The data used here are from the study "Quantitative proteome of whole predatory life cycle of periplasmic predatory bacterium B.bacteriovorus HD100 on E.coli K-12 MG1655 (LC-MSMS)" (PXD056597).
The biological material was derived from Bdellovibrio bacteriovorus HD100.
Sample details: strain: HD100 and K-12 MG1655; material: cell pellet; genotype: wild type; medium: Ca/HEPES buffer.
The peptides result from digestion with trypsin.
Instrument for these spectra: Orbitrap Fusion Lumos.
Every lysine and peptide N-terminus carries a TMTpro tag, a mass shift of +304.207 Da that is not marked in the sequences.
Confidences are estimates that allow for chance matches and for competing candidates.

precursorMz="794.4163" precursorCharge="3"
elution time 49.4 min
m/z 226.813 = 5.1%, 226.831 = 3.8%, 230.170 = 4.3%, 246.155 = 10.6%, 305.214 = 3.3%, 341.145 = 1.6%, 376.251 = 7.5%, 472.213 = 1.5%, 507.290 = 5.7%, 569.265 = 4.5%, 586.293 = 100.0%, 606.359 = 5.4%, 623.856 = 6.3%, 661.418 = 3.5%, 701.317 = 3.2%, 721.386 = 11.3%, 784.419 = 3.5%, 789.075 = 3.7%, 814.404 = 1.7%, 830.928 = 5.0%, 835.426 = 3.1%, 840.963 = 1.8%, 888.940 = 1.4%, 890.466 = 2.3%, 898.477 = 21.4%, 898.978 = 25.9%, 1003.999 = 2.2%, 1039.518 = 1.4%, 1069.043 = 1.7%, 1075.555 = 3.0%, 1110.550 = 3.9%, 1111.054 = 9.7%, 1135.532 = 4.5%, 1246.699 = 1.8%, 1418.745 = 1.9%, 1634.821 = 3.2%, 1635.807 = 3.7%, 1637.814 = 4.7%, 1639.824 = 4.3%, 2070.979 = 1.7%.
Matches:
1. AMVDNQGDKIDPNEAR, 0.99
Molecular formula: C87[13C]14H167N25[15N]4O34S
Calculated mass: 2380.2302 Da
Explained intensity: 80%
Protein match: DNA topoisomerase 1 (topA, Q6MP96)
Residues: 594-609
Ions assigned: y2 = 246.16, y5 = 586.29, y6 = 701.32, y7 = 814.40, y8 = 1246.70, y8^2 = 623.86, y10 = 1418.75, y12^2 = 830.93, b1 = 376.25, b2 = 507.29, b3 = 606.36, b4 = 721.39, b5 = 835.43, b8 = 1135.53, b9^2 = 784.42, b10^2 = 840.96, b11^2 = 898.48, y4-NH3 = 472.21, y5-NH3 = 569.27, internal PNE = 341.15, internal DKI = 661.42, tag ion = 305.21, b11^2 isotope = 898.98